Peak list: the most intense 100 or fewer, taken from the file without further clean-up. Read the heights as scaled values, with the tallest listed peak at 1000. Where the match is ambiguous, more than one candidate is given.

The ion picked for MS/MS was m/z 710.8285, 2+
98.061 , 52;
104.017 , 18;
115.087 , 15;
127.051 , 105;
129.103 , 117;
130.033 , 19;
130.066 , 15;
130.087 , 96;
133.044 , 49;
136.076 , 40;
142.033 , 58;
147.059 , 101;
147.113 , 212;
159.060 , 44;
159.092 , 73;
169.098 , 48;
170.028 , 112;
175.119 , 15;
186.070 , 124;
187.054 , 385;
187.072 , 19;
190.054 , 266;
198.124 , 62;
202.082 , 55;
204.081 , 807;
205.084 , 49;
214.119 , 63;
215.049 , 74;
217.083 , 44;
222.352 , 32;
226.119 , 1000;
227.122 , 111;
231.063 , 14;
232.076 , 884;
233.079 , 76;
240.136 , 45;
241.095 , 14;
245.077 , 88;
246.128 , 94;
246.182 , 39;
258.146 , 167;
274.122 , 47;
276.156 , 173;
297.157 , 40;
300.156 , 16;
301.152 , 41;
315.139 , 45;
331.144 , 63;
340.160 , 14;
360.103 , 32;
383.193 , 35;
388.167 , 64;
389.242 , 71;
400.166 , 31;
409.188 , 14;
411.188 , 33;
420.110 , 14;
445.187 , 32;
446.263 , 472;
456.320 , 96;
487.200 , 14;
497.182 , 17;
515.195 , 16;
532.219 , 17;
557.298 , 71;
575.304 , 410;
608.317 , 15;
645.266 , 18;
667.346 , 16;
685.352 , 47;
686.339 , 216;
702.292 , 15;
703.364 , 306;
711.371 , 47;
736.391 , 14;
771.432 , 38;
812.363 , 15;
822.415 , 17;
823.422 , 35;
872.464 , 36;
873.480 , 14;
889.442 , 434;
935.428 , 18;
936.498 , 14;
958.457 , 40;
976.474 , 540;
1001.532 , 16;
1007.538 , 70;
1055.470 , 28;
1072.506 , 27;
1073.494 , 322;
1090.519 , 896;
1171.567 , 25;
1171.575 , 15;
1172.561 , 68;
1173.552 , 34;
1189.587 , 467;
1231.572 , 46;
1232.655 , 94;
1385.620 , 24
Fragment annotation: 147.113 y1, 276.156 y2, 389.242 y3, 446.263 y4, 575.304 y5, 703.364 y6, 889.442 y7, 976.474 y8, 1090.519 y9, 1189.587 y10, 232.076 b2, 331.144 b3, 445.187 b4, 532.219 b5, 129.103 y1-H2O, 130.087 y1-NH3, 258.146 y2-H2O, 557.298 y5-H2O, 685.352 y6-H2O, 686.339 y6-NH3, 958.457 y8-H2O, 1072.506 y9-H2O, 1073.494 y9-NH3, 1171.575 y10-H2O, 1172.561 y10-NH3, 515.195 b5-NH3, 204.081 a2, 187.072 internal EG, 202.082 internal NS, 214.119 internal VN, 246.128 internal C(+71.04)V-CO, 274.122 internal C(+71.04)V, 300.156 internal EGL, 301.152 internal VNS, 388.167 internal C(+71.04)VN, 159.092 immonium W, 205.084 a2 isotope, 233.079 b2 isotope
Candidate: GC(+71.04)VNSWQEGLEK
P(correct): 75%
Close rivals: none of these (prob. 25%)
Neutral mass: 1419.642 Da

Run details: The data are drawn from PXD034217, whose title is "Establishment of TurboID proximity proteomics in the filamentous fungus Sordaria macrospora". The sample was prepared from Sordaria macrospora. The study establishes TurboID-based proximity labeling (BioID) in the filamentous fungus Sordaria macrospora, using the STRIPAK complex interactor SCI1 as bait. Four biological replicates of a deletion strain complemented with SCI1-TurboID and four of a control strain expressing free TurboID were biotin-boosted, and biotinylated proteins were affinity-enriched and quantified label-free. Sample details: material: mycelium; medium: Sordaria Westergaard's medium with 50 nM biotin and 40 mg/L arginine; time: 4 days growth; treatment: biotin boost 10 µM, 30 min; extract: biotin affinity purification (Strep-Tactin). Cleaved with trypsin. For these measurements the instrument was Q Exactive HF. Fragment m/z values are singly charged equivalents where a charge could be assigned, and as recorded otherwise.